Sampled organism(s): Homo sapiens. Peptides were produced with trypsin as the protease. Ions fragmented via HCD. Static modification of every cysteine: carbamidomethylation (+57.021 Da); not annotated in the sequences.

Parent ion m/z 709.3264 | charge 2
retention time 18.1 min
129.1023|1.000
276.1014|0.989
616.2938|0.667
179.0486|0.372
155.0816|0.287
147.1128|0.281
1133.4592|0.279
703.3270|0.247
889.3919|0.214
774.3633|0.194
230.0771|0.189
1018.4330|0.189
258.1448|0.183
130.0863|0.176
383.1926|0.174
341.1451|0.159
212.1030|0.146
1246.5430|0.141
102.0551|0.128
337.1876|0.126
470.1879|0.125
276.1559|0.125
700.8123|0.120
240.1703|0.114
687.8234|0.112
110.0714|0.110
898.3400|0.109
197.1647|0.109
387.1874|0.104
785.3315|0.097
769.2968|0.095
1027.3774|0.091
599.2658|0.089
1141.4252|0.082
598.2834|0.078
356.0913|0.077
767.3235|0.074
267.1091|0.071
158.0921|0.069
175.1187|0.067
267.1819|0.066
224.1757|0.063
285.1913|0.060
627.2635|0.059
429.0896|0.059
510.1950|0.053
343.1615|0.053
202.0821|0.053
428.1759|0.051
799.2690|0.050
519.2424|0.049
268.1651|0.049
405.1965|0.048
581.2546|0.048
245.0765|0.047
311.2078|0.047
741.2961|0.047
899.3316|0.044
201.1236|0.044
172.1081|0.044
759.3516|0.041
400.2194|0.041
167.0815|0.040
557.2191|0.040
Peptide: (carb)-KLDEDASPNEEK
Certainty: 99%
Theoretical neutral mass: 1416.6369 Da
Precursor mass error: +1.0 ppm
Bond coverage: 11 of 11
Source protein: Kinesin light chain 2 (KLC2, Q9H0B6)
Taxon: Homo sapiens
Precursor neutral mass: 1416.638 Da
Residues whose order the peaks leave open: none
Fragment annotation: y_1+ (147.11), y_2+ (276.16), y_3+ (405.20), y_4+ (519.24), y_5+ (616.29), y_6+ (703.33), y_7+ (774.36), y_8+ (889.39), y_9+ (1018.43), y_10+ (1133.46), y_11+ (1246.54), b_1+ (172.11), b_2+ (285.19), b_3+ (400.22), y_1-H2O+ (129.10), y_1-NH3+ (130.09), y_2-H2O+ (258.14), y_3-H2O+ (387.19), y_5-H2O+ (598.28), y_5-NH3+ (599.27), y_6-H2O++ (343.16), b_2-H2O+ (267.18), b_2-NH3+ (268.17), b_3-NH3+ (383.19), b_5-NH3+ (627.26), b_7-NH3+ (785.33), prec-NH3++ (700.81), internal-PN (212.10), internal-DE (245.08), internal-PNE (341.15), internal-SPNE (428.18), internal-PNEE (470.19), imm E (102.06)